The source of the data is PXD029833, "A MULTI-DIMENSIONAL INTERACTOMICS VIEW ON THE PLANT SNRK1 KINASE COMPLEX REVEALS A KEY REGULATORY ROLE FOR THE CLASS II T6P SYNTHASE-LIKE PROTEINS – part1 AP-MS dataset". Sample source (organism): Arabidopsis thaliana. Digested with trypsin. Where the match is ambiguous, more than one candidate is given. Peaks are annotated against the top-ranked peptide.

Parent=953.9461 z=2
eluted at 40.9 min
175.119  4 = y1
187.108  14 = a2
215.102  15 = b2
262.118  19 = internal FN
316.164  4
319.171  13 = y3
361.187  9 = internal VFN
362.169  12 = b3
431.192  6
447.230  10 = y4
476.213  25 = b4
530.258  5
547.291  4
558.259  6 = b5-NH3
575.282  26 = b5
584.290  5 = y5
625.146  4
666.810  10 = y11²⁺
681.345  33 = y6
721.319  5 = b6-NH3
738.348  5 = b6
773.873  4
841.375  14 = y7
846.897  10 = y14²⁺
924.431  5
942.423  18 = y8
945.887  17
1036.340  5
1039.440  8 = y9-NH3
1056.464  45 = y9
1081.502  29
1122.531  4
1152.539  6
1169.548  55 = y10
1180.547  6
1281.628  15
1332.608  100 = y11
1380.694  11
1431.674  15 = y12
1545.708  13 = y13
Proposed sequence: DVFNVYLNTC(+57.02)PHQGSR
Est. probability: 99%
Modifications: carbamidomethylation on C10
Elemental formula: C82H123N25O26S
Calculated monoisotopic mass: 1905.8792 Da
Precursor mass error: -0.8 ppm
Share of listed intensity explained: 80%
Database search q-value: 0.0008
Neutral mass: 1905.878 Da